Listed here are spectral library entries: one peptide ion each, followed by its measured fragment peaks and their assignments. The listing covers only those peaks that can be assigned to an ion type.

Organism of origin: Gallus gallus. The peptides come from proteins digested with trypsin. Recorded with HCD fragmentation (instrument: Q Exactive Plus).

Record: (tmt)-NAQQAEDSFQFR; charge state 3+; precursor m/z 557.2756
Ion at 101.071, int. 5067 immonium Q
Ion at 102.055, int. 2488 immonium E
Ion at 112.087, int. 590 immonium R-NH3
Ion at 120.081, int. 4270 immonium F
Ion at 158.092, int. 1807 y1-NH3
Ion at 173.093, int. 544 internal AE-CO
Ion at 175.119, int. 7930 y1
Ion at 183.076, int. 605 internal AE-H2O
Ion at 200.102, int. 543 internal AQ
Ion at 201.086, int. 762 internal AE
Ion at 203.066, int. 411 internal DS
Ion at 227.065, int. 575 internal ED-H2O
Ion at 230.170, int. 5754 whole tag
Ion at 245.076, int. 704 internal ED
Ion at 276.133, int. 1034 internal FQ
Ion at 305.160, int. 920 y2-NH3
Ion at 316.217, int. 499 a1
Ion at 322.187, int. 2111 y2
Ion at 344.212, int. 4618 b1
Ion at 387.256, int. 1810 a2
Ion at 398.222, int. 459 b2-NH3
Ion at 415.249, int. 9451 b2
Ion at 433.216, int. 947 y3-NH3
Ion at 450.245, int. 2468 y3
Ion at 515.312, int. 1728 a3
Ion at 526.278, int. 716 b3-NH3
Ion at 543.307, int. 10000 b3
Ion at 580.289, int. 535 y4-NH3
Ion at 597.314, int. 2392 y4
Ion at 643.370, int. 866 a4
Ion at 654.334, int. 1033 b4-NH3
Ion at 671.367, int. 4429 b4
Ion at 684.342, int. 7051 y5
Ion at 742.400, int. 1595 b5
Ion at 799.368, int. 5281 y6
Ion at 910.398, int. 1493 y7-H2O
Ion at 928.415, int. 4548 y7
Ion at 999.459, int. 2682 y8
Match confidence: 0.99

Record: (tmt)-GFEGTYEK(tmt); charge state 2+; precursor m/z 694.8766
Ion at 120.081, int. 368 immonium F
Ion at 136.076, int. 925 immonium Y
Ion at 230.170, int. 10000 whole tag
Ion at 259.197, int. 503 a1
Ion at 287.192, int. 1979 b1
Ion at 376.275, int. 3881 y1
Ion at 406.263, int. 1296 a2
Ion at 434.259, int. 1752 b2
Ion at 505.317, int. 1839 y2
Ion at 535.309, int. 1355 a3
Ion at 563.303, int. 3169 b3
Ion at 620.323, int. 1199 b4
Ion at 668.381, int. 1725 y3
Ion at 685.869, int. 1805 p-H2O 2+
Ion at 703.365, int. 569 b5-H2O
Ion at 721.372, int. 1888 b5
Ion at 769.422, int. 533 y4
Ion at 826.449, int. 3077 y5
Ion at 856.438, int. 341 a6
Ion at 884.433, int. 1529 b6
Ion at 955.500, int. 1242 y6
Ion at 985.480, int. 525 a7
Ion at 1013.471, int. 2315 b7
Ion at 1102.559, int. 634 y7
Match confidence: 0.99

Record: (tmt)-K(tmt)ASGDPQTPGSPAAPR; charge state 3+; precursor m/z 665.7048
Ion at 112.087, int. 286 immonium R-NH3
Ion at 226.118, int. 497 internal PQ
Ion at 230.169, int. 1616 whole tag
Ion at 255.144, int. 589 y2-NH3
Ion at 272.170, int. 488 y2
Ion at 367.702, int. 254 y8-H2O 2+
Ion at 373.251, int. 270 b3 2+
Ion at 376.706, int. 448 y8 2+
Ion at 401.762, int. 280 b4 2+
Ion at 459.275, int. 10000 b5 2+
Ion at 511.297, int. 756 y5
Ion at 571.831, int. 1726 b7 2+
Ion at 598.332, int. 443 y6
Ion at 613.344, int. 372 b8-H2O 2+
Ion at 622.352, int. 810 b8 2+
Ion at 655.347, int. 586 y7
Ion at 660.026, int. 327 p-NH3 3+
Ion at 752.402, int. 3374 y8
Ion at 782.420, int. 309 b12-H2O 2+
Ion at 853.448, int. 867 y9
Ion at 917.543, int. 1404 b5
Ion at 1078.562, int. 3037 y11
Match confidence: 0.99